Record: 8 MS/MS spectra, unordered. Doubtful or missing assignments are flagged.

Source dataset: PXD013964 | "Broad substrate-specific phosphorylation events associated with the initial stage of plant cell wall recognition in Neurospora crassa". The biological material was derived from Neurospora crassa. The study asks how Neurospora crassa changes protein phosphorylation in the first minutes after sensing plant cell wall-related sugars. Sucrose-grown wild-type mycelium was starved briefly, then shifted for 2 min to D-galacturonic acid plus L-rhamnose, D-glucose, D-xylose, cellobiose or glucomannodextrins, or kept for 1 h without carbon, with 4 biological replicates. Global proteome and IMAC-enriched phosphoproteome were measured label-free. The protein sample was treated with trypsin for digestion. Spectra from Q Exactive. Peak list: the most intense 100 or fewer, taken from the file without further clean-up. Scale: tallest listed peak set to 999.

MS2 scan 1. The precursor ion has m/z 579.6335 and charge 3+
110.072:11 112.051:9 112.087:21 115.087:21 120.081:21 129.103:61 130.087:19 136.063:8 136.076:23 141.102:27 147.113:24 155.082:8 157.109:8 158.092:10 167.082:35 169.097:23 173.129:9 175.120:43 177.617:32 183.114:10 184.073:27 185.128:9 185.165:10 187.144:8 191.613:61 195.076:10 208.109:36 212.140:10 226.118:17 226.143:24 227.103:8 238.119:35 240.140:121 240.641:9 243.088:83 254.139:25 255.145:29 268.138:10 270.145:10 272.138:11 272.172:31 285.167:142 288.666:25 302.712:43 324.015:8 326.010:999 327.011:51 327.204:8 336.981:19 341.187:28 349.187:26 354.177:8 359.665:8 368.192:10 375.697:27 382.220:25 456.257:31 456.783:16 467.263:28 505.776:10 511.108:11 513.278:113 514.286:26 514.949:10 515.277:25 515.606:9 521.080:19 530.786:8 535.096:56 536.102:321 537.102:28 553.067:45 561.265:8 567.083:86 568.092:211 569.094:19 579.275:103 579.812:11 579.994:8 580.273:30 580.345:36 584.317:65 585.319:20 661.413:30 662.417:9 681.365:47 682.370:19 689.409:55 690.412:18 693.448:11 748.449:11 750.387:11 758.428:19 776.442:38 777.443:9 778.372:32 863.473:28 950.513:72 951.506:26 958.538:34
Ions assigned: 112.087 = R-17 immonium | 157.109 = y1-18 | 158.092 = y1-17 | 175.120 = y1 | 191.613 = b3^2 | 226.118 = PAG internal | 240.140 = b4^2 | 240.641 = b4^2+i | 255.145 = y2-17 | 268.138 = b2-17 | 272.172 = y2 | 285.167 = b2 | 288.666 = b5^2 | 341.187 = y7^2 | 375.697 = y8-98^2 | 382.220 = b3 | 456.257 = y4 | 513.278 = y5 | 514.286 = y5+i | 584.317 = y6 | 585.319 = y6+i | 661.413 = a6 | 662.417 = a6+i | 681.365 = y7 | 682.370 = y7+i | 689.409 = b6 | 690.412 = b6+i | 748.449 = a7 | 750.387 = y8-98 | 758.428 = b7-18 | 776.442 = b7 | 777.443 = b7+i | 863.473 = y9-98 | 950.513 = y10-98 | 958.538 = b9-98
Proposed peptide: RQPPPLSLS[Phospho]PAGPSPR
Match confidence: 0.99
Close rivals: n/a
Bonds covered: 12 of 15
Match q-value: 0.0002

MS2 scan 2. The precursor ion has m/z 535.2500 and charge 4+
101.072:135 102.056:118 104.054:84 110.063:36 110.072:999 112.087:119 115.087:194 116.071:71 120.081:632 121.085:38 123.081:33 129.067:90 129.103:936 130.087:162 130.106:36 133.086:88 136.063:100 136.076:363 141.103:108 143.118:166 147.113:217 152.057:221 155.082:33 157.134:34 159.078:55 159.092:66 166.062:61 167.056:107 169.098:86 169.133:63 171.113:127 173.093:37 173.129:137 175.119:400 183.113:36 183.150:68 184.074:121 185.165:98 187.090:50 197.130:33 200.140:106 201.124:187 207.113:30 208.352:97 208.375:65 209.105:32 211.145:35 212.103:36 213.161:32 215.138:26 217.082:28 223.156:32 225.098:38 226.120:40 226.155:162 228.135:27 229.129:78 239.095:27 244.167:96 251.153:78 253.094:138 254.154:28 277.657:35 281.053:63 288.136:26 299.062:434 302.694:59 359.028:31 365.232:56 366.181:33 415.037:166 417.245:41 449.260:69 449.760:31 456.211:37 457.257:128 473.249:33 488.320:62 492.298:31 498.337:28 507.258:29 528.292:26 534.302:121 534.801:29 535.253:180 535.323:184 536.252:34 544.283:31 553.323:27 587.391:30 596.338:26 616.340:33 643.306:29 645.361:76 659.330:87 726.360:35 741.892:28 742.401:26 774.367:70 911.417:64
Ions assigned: 101.072 = Q immonium | 102.056 = E immonium | 104.054 = M immonium | 110.072 = H immonium | 112.087 = R-17 immonium | 136.076 = Y immonium | 175.119 = y1 | 212.103 = GGP internal | 226.120 = APG internal | 229.129 = y4^2 | 456.211 = y8^2 | 457.257 = y4 | 528.292 = y5 | 535.253 = p^4 | 659.330 = y6 | 774.367 = y7 | 911.417 = y8
Proposed peptide: KYEGGPMSTYLHDMAPGQR
Match confidence: 0.90
Close rivals: n/a
Bonds covered: 6 of 18
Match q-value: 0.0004

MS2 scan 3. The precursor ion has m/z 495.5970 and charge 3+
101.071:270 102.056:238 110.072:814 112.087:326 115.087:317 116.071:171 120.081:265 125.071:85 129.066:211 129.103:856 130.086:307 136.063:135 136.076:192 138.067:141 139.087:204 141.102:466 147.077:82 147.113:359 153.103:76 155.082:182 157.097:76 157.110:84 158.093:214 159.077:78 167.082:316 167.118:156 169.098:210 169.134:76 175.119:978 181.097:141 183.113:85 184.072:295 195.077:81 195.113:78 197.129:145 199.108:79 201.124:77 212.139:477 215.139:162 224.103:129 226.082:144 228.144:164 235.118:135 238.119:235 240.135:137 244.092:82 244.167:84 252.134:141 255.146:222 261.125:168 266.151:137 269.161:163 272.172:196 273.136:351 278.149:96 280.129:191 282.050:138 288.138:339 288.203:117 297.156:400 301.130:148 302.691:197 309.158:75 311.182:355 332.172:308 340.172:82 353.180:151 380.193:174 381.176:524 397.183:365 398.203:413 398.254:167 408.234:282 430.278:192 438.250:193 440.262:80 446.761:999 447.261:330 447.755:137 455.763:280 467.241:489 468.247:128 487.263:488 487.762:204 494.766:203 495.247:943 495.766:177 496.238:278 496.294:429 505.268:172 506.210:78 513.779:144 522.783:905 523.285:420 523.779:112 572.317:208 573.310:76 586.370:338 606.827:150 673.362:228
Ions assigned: 101.071 = Q immonium | 112.087 = R-17 immonium | 157.110 = y1-18 | 158.093 = y1-17 | 175.119 = y1 | 228.144 = b2 | 288.203 = y2 | 311.182 = b3-98 | 408.234 = b4-98 | 430.278 = y4 | 506.210 = b4 | 586.370 = y6
Proposed peptide: RAT[Phospho]PPPAQGVAALR
Match confidence: 0.90
Close rivals: n/a
Bonds covered: 6 of 13
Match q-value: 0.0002

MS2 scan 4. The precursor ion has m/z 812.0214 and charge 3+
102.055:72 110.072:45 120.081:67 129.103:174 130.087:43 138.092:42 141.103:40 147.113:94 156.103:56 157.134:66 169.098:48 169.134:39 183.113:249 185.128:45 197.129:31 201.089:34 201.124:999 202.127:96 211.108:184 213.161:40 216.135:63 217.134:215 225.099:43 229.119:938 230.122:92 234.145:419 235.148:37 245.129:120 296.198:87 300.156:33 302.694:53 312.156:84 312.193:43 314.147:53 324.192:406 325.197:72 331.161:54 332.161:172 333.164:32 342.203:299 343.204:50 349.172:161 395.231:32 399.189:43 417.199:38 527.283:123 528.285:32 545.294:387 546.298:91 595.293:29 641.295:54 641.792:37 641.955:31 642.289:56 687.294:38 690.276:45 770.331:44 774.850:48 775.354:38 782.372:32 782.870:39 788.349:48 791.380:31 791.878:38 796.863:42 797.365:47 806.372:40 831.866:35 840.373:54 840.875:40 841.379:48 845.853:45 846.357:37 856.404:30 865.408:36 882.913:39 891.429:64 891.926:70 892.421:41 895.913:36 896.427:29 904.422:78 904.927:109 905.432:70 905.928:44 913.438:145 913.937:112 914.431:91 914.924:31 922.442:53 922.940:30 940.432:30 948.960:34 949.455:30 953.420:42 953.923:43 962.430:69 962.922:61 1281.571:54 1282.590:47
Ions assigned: 102.055 = a1 | 110.072 = H immonium | 120.081 = F immonium | 129.103 = y1-18 | 130.087 = y1-17 | 141.103 = AP-28 internal | 147.113 = y1 | 157.134 = LA-28 internal | 169.098 = AP internal | 169.134 = PV-28 internal | 185.128 = LA internal | 197.129 = PV internal | 201.124 = a2 | 202.127 = a2+i | 211.108 = b2-18 | 213.161 = VL internal | 216.135 = y2-18 | 217.134 = PF-28 internal | 229.119 = b2 | 230.122 = b2+i | 234.145 = y2 | 235.148 = y2+i | 245.129 = PF internal | 312.156 = PVD internal | 324.192 = b3-18 | 325.197 = b3-18+i | 331.161 = y3-18 | 332.161 = PFS internal | 333.164 = PFS internal+i | 342.203 = b3 | 343.204 = b3+i | 349.172 = y3 | 395.231 = b4-18 | 399.189 = PVDS internal | 527.283 = y5-18 | 528.285 = y5-18+i | 545.294 = y5 | 546.298 = y5+i | 840.373 = y15-98^2 | 840.875 = y15-98^2+i | 841.379 = y15-98^2+2i | 962.430 = y17-98^2
Proposed peptide: EVLAPFSMS[Phospho]HTNGRTT[Phospho]PVDSK
Match confidence: 0.35
Close rivals: EVLAPFS[Phospho]MSHTNGRTT[Phospho]PVDSK - 0.20; EVLAPFSMSHT[Phospho]NGRTT[Phospho]PVDSK - 0.15; EVLAPFSMS[Phospho]HTNGRT[Phospho]TPVDSK - 0.10
The peaks do not settle the modification site.

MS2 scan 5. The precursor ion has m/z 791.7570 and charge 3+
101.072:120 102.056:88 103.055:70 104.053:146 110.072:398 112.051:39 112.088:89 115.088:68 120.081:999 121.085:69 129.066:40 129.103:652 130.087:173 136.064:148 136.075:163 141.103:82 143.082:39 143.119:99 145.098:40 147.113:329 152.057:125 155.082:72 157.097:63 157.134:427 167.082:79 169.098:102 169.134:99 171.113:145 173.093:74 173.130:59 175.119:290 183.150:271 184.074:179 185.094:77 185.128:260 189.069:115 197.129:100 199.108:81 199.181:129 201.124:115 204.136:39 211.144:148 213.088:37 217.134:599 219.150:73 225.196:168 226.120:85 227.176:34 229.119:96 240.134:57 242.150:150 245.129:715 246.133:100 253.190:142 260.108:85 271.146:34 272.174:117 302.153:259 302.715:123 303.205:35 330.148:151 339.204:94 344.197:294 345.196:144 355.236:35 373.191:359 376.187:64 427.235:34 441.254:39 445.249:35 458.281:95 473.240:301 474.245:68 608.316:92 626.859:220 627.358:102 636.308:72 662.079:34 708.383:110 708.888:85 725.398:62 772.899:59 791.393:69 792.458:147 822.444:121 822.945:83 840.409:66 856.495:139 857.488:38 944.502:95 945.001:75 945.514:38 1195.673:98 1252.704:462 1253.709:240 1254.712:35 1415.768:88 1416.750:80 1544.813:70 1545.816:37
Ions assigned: 102.056 = E immonium | 104.053 = M immonium | 112.088 = R-17 immonium | 120.081 = F immonium | 121.085 = F immonium+i | 129.103 = y1-18 | 130.087 = y1-17 | 136.075 = Y immonium | 147.113 = y1 | 157.134 = a2 | 185.128 = b2 | 302.153 = IMG internal | 303.205 = y3 | 344.197 = PFV internal | 345.196 = a4 | 373.191 = b4 | 376.187 = FVE internal | 445.249 = YPAI internal | 473.240 = PFVE internal | 474.245 = PFVE internal+i | 626.859 = y13^2 | 627.358 = y13^2+i | 636.308 = PFVEY internal | 708.383 = y14^2 | 708.888 = y14^2+i | 772.899 = y15^2 | 822.444 = y16^2 | 822.945 = y16^2+i | 856.495 = y9 | 944.502 = y18^2 | 945.001 = y18^2+i | 1252.704 = y13 | 1253.709 = y13+i | 1254.712 = y13+2i | 1415.768 = y14 | 1544.813 = y15 | 1545.816 = y15+i
Proposed peptide: AIMGLPFVEYPAIDRPSGGVGVK
Match confidence: 0.98
Close rivals: n/a
Bonds covered: 10 of 22
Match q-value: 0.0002

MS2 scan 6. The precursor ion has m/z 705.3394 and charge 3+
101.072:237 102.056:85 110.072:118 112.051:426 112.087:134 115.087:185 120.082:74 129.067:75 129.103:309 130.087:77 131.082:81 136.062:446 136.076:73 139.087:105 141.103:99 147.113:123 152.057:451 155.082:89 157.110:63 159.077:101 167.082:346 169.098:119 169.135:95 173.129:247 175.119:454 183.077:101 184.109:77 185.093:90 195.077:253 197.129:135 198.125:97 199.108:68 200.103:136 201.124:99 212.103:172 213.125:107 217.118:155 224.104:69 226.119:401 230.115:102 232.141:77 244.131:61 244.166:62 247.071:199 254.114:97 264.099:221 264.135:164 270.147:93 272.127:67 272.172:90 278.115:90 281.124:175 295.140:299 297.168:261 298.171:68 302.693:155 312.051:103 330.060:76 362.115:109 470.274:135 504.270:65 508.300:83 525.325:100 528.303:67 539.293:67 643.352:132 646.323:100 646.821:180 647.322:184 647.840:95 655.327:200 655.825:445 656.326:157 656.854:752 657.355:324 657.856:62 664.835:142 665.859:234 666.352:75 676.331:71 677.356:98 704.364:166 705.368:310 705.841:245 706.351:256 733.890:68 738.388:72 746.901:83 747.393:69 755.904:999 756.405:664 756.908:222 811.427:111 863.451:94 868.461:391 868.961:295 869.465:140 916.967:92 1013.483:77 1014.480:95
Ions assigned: 101.072 = Q immonium | 102.056 = E immonium | 112.087 = R-17 immonium | 157.110 = y1-18 | 175.119 = y1 | 184.109 = a2 | 195.077 = b2-17 | 212.103 = b2 | 226.119 = TAA-18 internal | 244.131 = TAA internal | 281.124 = b3-98 | 362.115 = PS[Phospho]P internal | 508.300 = y4-17 | 525.325 = y4 | 528.303 = y10^2 | 643.352 = y12^2 | 746.901 = y14-18^2 | 747.393 = y14-17^2 | 755.904 = y14^2 | 756.405 = y14^2+i | 756.908 = y14^2+2i | 811.427 = y15-17^2 | 868.461 = y16^2 | 868.961 = y16^2+i | 869.465 = y16^2+2i
Proposed peptide: NPS[Phospho]PQPQTETSVTAAPPRR
Match confidence: 0.90
Close rivals: n/a
Bonds covered: 7 of 18
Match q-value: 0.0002

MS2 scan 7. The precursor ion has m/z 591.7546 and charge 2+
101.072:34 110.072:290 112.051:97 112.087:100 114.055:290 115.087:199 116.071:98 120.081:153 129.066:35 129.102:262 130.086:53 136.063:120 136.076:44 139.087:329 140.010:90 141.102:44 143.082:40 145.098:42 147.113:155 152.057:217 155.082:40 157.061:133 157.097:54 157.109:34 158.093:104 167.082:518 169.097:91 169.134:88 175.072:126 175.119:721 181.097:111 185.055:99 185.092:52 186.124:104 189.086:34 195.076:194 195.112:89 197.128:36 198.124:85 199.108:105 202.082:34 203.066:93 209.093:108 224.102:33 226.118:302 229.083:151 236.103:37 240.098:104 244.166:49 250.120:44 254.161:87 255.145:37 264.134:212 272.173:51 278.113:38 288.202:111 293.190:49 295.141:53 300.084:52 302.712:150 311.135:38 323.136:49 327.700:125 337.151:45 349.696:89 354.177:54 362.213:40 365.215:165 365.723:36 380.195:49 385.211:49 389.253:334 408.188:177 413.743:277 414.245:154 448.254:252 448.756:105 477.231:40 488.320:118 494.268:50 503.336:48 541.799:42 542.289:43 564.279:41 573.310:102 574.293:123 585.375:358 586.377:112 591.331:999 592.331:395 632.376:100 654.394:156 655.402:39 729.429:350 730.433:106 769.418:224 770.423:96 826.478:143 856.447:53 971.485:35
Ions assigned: 112.087 = R-17 immonium | 114.055 = b1 | 157.109 = y1-18 | 158.093 = y1-17 | 175.119 = y1 | 229.083 = b2 | 288.202 = y2 | 293.190 = y5^2 | 327.700 = y6-98^2 | 385.211 = y7-98^2 | 389.253 = y3 | 488.320 = y4 | 585.375 = y5 | 586.377 = y5+i | 654.394 = y6-98 | 655.402 = y6-98+i | 769.418 = y7-98 | 770.423 = y7-98+i | 856.447 = y8-98 | 971.485 = y9-98
Proposed peptide: [Acetyl]-ADSDS[Phospho]PVTLR
Match confidence: 0.99
Close rivals: n/a
Bonds covered: 7 of 9

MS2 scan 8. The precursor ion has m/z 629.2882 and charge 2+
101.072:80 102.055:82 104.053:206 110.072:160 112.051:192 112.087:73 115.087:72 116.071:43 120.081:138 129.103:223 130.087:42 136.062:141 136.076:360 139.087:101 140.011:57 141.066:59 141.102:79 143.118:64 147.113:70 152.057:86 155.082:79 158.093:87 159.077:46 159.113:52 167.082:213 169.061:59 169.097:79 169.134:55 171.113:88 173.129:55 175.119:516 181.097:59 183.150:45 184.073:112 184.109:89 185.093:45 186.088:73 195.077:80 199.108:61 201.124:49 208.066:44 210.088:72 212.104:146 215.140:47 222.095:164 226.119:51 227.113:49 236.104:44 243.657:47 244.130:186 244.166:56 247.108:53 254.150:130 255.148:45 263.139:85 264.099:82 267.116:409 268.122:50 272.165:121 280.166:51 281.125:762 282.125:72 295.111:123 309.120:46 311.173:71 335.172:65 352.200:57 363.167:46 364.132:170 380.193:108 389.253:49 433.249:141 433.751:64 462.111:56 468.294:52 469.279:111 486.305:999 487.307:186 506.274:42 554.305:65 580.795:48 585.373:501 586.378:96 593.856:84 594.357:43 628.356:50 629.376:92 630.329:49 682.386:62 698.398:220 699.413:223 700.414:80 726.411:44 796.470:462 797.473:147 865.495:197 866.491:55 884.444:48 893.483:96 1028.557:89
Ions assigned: 104.053 = M immonium | 112.087 = R-17 immonium | 136.076 = Y immonium | 158.093 = y1-17 | 171.113 = PT-28 internal | 175.119 = y1 | 181.097 = PT-18 internal | 184.109 = PN-28 internal | 199.108 = PT internal | 212.104 = PN internal | 215.140 = TL internal | 267.116 = a2 | 268.122 = a2+i | 295.111 = b2 | 311.173 = PNV internal | 364.132 = b3-98 | 389.253 = y3 | 433.249 = y8-98^2 | 433.751 = y8-98^2+i | 462.111 = b3 | 468.294 = y4-18 | 469.279 = y4-17 | 486.305 = y4 | 487.307 = y4+i | 585.373 = y5 | 586.378 = y5+i | 682.386 = y6-17 | 699.413 = y6 | 700.414 = y6+i | 796.470 = y7 | 797.473 = y7+i | 865.495 = y8-98 | 866.491 = y8-98+i | 1028.557 = y9-98
Proposed peptide: MYS[Phospho]PNVPTLR
Match confidence: 0.99
Close rivals: n/a
Bonds covered: 7 of 9
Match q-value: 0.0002